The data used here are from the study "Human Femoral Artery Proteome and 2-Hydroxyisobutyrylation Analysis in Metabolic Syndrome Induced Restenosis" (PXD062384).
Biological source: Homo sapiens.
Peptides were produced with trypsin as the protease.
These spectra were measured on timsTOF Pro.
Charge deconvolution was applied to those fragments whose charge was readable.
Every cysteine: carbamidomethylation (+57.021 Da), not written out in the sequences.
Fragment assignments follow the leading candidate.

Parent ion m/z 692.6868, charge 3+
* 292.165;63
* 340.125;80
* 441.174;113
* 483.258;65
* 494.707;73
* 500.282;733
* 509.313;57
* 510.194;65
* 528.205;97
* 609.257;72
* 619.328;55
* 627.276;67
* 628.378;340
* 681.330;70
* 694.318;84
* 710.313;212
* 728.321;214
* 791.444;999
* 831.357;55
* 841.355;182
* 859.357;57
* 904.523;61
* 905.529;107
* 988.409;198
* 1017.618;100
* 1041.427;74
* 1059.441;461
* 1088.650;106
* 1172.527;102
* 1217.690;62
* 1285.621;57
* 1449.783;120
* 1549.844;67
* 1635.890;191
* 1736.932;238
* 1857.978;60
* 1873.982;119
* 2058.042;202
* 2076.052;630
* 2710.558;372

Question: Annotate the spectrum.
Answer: 500.282 [y4+] | 628.378 [y5+ +K] | 791.444 [y6+ +Y] | 904.523 [y7+ +L] | 1017.618 [y8+ +L] | 509.313 [y8++] | 1088.650 [y9+ +A] | 1217.690 [y10+ +E] | 1449.783 [y12+ +TM] | 1635.890 [y14+ +SV] | 1736.932 [y15+ +T] | 1873.982 [y16+ +H] | 340.125 [b3+ +DSH] | 441.174 [b4+ +T] | 528.205 [b5+ +S] | 627.276 [b6+ +V] | 728.321 [b7+ +T] | 859.357 [b8+ +M] | 988.409 [b9+ +E] | 494.707 [b9++] | 1059.441 [b10+ +A] | 1172.527 [b11+ +L] | 1285.621 [b12+ +L] | 483.258 [y4-NH3+] | 510.194 [b5-H2O+] | 609.257 [b6-H2O+] | 710.313 [b7-H2O+] | 841.355 [b8-H2O+] | 1041.427 [b10-H2O+] | 2076.052 [precursor+] | 292.165 [internal YK]

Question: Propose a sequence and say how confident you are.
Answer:
1) DSHTSVTMEALLYKPIDR, 99%